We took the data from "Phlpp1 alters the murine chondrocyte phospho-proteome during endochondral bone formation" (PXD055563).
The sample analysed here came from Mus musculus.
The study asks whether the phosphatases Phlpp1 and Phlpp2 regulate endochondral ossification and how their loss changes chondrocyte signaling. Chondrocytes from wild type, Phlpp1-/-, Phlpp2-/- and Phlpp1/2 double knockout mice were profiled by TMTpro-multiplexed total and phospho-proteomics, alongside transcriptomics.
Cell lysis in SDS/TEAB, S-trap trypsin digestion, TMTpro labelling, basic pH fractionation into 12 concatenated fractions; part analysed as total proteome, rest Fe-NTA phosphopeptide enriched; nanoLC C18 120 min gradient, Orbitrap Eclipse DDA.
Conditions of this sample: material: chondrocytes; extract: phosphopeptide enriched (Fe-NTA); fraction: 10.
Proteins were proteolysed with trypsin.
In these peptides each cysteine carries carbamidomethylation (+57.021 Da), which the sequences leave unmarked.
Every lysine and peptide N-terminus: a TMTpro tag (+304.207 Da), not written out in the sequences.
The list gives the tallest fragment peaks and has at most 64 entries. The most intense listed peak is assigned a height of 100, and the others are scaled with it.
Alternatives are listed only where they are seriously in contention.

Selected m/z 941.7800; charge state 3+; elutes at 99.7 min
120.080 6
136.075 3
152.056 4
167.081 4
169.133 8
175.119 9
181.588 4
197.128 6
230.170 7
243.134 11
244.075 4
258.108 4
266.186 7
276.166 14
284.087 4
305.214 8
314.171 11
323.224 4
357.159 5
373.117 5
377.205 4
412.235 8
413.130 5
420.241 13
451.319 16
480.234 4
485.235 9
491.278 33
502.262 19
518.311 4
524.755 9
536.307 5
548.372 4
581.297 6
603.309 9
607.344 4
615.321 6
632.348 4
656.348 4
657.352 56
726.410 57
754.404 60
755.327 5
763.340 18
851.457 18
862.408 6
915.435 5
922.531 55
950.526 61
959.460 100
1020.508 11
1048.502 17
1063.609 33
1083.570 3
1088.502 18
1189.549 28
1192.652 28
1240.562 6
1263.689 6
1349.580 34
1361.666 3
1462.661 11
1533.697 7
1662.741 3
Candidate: DAPS[Phospho]PPVLEAICTEPVCTPETR
Confidence: high, 99%
Modified residues: phosphorylation on S4
Calculated mass: 2822.3192 Da
Precursor mass error: -0.4 ppm
Explained intensity: 73%
Bonds covered: 17 of 21
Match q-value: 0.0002
From protein: DNA (cytosine-5)-methyltransferase 3B (Dnmt3b, O88509)
Protein positions: 36-57
Residues the ladder does not order: P3-S4, P5-V7, P19-E20
Peak labels:
- int. PV-28, 169.133
- y1, 175.119
- int. PV, 197.128
- int. LE, 243.134
- y2, 276.166
- cleaved tag, 305.214
- int. LEA, 314.171
- int. PVC, 357.159
- b1, 420.241
- y8^2, 480.234
- y4-17, 485.235
- b2, 491.278
- y4, 502.262
- int. PPVLE, 536.307
- y5, 603.309
- int. PPVLEA, 607.344
- b4-98, 657.352
- b5-98, 754.404
- b4, 755.327
- y6, 763.340
- b6-98, 851.457
- y7, 862.408
- b7-98, 950.526
- y8, 959.460
- a7, 1020.508
- b7, 1048.502
- b8-98, 1063.609
- y9, 1088.502
- y10, 1189.549
- b9-98, 1192.652
- b10-98, 1263.689
- y11, 1349.580
- b10, 1361.666
- y12, 1462.661
- y13, 1533.697
- y14, 1662.741